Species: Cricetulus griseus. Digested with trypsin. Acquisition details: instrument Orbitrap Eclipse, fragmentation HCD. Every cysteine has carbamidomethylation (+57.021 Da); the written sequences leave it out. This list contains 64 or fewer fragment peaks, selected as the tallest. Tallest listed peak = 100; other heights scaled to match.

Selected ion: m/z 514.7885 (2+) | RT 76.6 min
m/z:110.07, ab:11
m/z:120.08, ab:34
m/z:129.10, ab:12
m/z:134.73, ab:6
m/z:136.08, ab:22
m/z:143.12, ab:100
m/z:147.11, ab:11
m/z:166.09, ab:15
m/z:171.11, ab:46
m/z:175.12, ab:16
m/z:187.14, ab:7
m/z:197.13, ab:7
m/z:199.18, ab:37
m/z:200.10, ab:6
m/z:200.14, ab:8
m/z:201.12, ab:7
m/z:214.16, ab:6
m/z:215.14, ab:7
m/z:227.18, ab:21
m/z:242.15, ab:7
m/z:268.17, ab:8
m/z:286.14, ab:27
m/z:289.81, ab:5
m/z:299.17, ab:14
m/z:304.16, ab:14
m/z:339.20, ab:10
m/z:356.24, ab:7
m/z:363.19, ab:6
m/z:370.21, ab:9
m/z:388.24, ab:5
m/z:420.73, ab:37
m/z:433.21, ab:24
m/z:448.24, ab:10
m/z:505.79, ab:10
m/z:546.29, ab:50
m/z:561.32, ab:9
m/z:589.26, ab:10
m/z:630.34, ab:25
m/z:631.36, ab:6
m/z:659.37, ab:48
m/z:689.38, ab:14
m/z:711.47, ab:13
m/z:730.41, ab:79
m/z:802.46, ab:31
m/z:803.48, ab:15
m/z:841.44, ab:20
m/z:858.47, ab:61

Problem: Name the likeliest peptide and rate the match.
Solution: GLQALLEER, almost certain

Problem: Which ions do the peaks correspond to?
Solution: 143.12 = a2, 730.41 = y6, 858.47 = y7, 546.29 = y4, 659.37 = y5, 171.11 = b2, 420.73 = y7-18(2+), 199.18 = internal LL-28, 433.21 = y3, 227.18 = internal LL, 841.44 = y7-17, 175.12 = y1, 304.16 = y2, 299.17 = b3, 505.79 = precursor-18(2+), 370.21 = b4, 242.15 = internal LQ, 200.10 = internal QA, 214.16 = internal LQ-28

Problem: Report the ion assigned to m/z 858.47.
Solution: m/z 858.47 = y7; the last 7 residues (QALLEER), charge 1+.

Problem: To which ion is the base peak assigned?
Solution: m/z 143.12 represents a2, namely the first 2 residues (GL), charge 1+, minus CO.

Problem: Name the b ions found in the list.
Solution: b2, b3 and b4.